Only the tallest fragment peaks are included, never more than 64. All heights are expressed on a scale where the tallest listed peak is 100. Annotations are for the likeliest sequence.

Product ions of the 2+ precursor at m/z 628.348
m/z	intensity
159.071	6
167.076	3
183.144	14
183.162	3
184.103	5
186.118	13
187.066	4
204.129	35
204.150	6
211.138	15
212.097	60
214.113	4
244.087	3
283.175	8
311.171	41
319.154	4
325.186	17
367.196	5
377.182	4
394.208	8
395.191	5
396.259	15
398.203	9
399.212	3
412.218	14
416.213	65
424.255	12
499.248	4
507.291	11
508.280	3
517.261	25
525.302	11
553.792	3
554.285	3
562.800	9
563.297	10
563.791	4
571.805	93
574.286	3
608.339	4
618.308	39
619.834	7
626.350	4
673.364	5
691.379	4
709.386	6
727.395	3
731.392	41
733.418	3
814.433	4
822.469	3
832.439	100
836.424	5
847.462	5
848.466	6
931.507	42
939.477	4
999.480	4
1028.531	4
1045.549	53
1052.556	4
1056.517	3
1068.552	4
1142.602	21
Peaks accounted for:
ion	m/z
int(PNV)	311.171
b3	325.186
a4	396.259
y4-H2O	398.203
int(PNVT)	412.218
y4	416.213
b4	424.255
y5-H2O	499.248
b5-H2O	507.291
b5-NH3	508.280
y5	517.261
b5	525.302
y11-H2O++	562.800
y11-NH3++	563.297
y11++	571.805
y6	618.308
parent-NH3++	619.834
int(PNVTLT)	626.350
y7	731.392
y8-H2O	814.433
b8-H2O	822.469
y8	832.439
y9	931.507
y10-NH3	1028.531
y10	1045.549
b10	1052.556
y11	1142.602
First choice: IPNVTLTTPDGK 0.99
Modified residues: none | Cleavages seen: 9 of 11 | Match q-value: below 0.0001 | Order taken from the database: P9-D10, G11-K12

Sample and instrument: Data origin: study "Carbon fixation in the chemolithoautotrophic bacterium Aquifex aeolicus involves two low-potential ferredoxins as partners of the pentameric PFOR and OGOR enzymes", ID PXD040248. Organism of origin: Aquifex aeolicus. Protease used: trypsin. The fragmentation method was HCD, and the measurements were made on Q Exactive.